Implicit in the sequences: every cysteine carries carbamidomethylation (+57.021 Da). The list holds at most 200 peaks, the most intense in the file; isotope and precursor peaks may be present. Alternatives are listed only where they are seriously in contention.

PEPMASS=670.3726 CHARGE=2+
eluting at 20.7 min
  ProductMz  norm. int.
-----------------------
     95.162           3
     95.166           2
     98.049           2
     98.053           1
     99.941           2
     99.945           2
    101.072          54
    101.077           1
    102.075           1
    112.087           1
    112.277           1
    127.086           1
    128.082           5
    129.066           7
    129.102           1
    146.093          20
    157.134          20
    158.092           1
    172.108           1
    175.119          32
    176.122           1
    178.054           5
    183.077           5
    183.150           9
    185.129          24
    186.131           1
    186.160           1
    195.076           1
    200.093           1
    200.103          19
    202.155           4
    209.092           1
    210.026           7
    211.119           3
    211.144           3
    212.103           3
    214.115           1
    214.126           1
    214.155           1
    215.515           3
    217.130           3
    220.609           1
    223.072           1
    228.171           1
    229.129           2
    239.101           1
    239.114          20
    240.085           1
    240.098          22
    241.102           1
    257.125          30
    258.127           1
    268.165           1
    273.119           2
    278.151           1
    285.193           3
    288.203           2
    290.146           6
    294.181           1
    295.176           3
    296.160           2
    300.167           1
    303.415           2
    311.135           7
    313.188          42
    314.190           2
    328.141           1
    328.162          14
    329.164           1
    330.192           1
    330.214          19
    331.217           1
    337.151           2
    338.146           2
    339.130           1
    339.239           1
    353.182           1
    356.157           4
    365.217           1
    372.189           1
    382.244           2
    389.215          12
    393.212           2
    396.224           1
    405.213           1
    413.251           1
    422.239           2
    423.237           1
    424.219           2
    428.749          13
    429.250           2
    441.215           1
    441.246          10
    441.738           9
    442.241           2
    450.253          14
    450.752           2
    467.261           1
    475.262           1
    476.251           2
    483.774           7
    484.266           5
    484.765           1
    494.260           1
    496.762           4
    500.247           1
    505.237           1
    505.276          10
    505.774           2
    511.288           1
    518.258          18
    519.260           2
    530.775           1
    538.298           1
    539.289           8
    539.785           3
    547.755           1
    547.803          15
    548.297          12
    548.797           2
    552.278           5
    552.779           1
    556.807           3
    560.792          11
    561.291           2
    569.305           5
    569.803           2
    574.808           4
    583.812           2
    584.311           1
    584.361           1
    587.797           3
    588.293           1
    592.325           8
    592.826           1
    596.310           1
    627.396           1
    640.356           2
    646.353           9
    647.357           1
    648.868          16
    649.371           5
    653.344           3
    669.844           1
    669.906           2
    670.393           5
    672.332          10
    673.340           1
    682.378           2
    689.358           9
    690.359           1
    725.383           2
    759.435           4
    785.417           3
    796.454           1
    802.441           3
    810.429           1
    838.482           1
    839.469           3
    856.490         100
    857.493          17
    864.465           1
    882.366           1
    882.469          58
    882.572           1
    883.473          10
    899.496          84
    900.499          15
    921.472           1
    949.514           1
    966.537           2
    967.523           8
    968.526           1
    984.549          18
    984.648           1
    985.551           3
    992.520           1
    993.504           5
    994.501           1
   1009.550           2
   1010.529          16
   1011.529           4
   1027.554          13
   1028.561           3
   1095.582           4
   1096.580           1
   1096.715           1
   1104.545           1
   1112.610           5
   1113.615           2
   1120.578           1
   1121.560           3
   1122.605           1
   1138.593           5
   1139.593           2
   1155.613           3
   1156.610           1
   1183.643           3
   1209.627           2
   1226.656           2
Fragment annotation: 175.12 -> y1; 290.15 -> y2; 389.22 -> y3; 518.26 -> y4; 689.36 -> y5; 802.44 -> y6; 899.50 -> y7; 450.25 -> y7²⁺; 1027.55 -> y8; 1155.61 -> y9; 1226.66 -> y10; 185.13 -> b2; 313.19 -> b3; 441.25 -> b4; 538.30 -> b5; 158.09 -> y1-NH3; 273.12 -> y2-NH3; 372.19 -> y3-NH3; 500.25 -> y4-H2O; 672.33 -> y5-NH3; 785.42 -> y6-NH3; 393.21 -> y6-NH3²⁺; 882.47 -> y7-NH3; 441.74 -> y7-NH3²⁺; 1009.55 -> y8-H2O; 1010.53 -> y8-NH3; 505.28 -> y8-H2O²⁺; 1138.59 -> y9-NH3; 569.31 -> y9-H2O²⁺; 1209.63 -> y10-NH3; 295.18 -> b3-H2O; 296.16 -> b3-NH3; 423.24 -> b4-H2O; 424.22 -> b4-NH3; 467.26 -> b8-H2O²⁺; 574.81 -> b10-NH3²⁺; 157.13 -> a2; 285.19 -> a3; 413.25 -> a4; 172.11 -> int. AQ-CO; 183.15 -> int. PI-CO; 200.10 -> int. AQ; 211.14 -> int. PI; 229.13 -> int. QQ-CO; 257.13 -> int. QQ; 328.16 -> int. AQQ; 382.24 -> int. PIK(+43.01); 511.29 -> int. PIK(+43.01)E; 725.38 -> int. PIK(+43.01)EVD; 101.07 -> Imm-Q; 112.09 -> Imm-R-NH3; 102.08 -> Imm-Q iso1; 176.12 -> y1 iso1; 186.13 -> b2 iso1; 258.13 -> int. QQ iso1; 314.19 -> b3 iso1; 329.16 -> int. AQQ iso1; 442.24 -> y7-NH3²⁺ iso1; 450.75 -> y7²⁺ iso1; 505.77 -> y8-H2O²⁺ iso1; 519.26 -> y4 iso1; 569.80 -> y9-H2O²⁺ iso1; 673.34 -> y5-NH3 iso1; 690.36 -> y5 iso1; 883.47 -> y7-NH3 iso1; 900.50 -> y7 iso1; 1011.53 -> y8-NH3 iso1; 1028.56 -> y8 iso1; 1139.59 -> y9-NH3 iso1; 1156.61 -> y9 iso1
Ranking: {"IAQQPIK(+43.01)EVDR": 0.90}
Modifications: carbamylation on K7
Precursor error: +3.8 ppm
Explained intensity: 53%
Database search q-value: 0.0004
Protein match: Putative Peptidoglycan-associated lipoprotein (NITINOP_2314, A0A0S4KXL5)
Position in protein: 42-52
Precursor neutral mass: 1338.731 Da
Residues the ladder does not order: none

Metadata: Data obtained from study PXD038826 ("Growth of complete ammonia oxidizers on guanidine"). Sample organism: Candidatus Nitrospira inopinata. The digesting enzyme was trypsin. Fragmentation: HCD; instrument: Q Exactive HF.